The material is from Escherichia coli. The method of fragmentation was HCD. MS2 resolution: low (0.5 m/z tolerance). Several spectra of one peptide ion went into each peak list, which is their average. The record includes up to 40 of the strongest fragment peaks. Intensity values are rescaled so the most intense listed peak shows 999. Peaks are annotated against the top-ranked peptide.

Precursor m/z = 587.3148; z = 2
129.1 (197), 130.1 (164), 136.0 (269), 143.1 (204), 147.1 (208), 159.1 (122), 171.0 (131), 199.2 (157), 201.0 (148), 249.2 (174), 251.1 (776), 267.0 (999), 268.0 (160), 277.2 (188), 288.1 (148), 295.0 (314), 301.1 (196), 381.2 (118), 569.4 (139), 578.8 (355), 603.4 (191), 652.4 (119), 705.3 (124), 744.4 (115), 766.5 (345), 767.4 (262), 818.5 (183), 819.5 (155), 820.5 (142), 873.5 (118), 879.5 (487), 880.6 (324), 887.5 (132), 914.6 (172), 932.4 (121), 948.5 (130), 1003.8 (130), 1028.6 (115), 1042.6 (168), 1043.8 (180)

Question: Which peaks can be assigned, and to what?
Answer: 147.1 is y(1); 603.4 is y(5); 766.5 is y(6); 879.5 is y(7); 1042.6 is y(8); 295.0 is b(2); 914.6 is b(7); 129.1 is y(1)-H2O; 267.0 is a(2); 136.0 is Imm-Y; 880.6 is y(7) isotope

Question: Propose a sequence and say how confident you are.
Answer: MYLYIETLK (secure)

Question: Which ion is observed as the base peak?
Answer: That's a(2) at m/z 267.0, in other words the first 2 residues (MY), charge 1+, minus CO.

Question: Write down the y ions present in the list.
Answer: y1, y5, y6, y7 and y8.